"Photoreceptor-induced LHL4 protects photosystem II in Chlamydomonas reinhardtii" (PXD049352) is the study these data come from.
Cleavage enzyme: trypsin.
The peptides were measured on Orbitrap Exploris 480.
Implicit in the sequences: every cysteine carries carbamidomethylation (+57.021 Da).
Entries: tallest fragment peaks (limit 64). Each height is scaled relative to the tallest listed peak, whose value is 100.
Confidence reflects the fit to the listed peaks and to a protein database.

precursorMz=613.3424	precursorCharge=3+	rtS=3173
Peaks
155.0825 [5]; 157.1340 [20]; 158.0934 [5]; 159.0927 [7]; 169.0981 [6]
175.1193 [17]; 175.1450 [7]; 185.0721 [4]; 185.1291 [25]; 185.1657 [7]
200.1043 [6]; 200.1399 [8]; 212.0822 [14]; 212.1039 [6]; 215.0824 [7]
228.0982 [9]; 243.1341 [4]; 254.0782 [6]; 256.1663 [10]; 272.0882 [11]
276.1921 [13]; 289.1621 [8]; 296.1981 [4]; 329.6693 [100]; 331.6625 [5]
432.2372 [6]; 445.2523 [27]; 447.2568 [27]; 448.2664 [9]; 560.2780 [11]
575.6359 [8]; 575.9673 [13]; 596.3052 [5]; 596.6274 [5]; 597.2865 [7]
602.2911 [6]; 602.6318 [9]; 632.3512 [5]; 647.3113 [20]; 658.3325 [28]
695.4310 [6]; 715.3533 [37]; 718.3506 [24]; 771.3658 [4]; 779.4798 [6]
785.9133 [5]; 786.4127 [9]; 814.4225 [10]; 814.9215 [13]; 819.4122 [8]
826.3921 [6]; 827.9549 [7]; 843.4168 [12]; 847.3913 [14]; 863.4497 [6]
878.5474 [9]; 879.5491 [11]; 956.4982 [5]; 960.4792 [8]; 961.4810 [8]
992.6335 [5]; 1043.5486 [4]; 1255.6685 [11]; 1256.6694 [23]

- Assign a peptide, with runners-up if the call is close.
  LAAAGAKPVVLEASDGVGGR, very strong

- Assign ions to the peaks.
  157.1340 a2; 158.0934 y1-NH3; 175.1193 y1; 185.1291 b2; 200.1043 int(AAG); 256.1663 b3; 289.1621 y3; 296.1981 int(PVV); 445.2523 y5; 560.2780 y6; 647.3113 y7; 718.3506 y8; 779.4798 b9; 847.3913 y9; 878.5474 b10; 960.4792 y10; 961.4810 y10 iso1; 1255.6685 y13

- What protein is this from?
  Amine oxidase domain-containing protein (CHLRE_12g560900v5, A0A2K3D5G7), residues 69 to 88.